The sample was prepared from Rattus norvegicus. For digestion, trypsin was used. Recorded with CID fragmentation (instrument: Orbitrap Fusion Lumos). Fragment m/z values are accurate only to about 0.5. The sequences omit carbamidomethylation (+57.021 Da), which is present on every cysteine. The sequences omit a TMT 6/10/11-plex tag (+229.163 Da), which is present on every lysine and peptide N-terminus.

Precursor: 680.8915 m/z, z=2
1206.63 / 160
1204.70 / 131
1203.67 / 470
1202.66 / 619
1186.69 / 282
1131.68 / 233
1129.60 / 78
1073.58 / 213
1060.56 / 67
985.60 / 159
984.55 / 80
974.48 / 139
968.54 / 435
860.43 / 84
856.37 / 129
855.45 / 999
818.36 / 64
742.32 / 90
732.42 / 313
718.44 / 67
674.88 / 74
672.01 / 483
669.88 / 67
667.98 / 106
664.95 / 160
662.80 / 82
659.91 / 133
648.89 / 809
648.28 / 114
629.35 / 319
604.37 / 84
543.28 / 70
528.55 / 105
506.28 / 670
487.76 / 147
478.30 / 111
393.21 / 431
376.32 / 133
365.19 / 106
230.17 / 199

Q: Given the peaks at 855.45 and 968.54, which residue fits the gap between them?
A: The distance between the peaks is 113.09, which fits the residue mass of leucine or isoleucine (L/I), 113.08.

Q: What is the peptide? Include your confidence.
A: YLPEQNVLR
Confidence in the match: 99%

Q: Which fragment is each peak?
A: {"365.19": "a1", "393.21": "b1", "478.30": "a2", "506.28": "b2", "629.35": "y5", "672.01": "precursor-H2O^2", "732.42": "b4", "855.45": "y7", "856.37": "y7 iso1", "860.43": "b5", "968.54": "y8", "974.48": "b6", "1073.58": "b7", "1186.69": "b8"}

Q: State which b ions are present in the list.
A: b1, b2, b4, b5, b6, b7 and b8.

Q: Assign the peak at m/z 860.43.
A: m/z 860.43 is b5: the first 5 residues (YLPEQ), charge 1+.

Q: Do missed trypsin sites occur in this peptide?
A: Count: 0.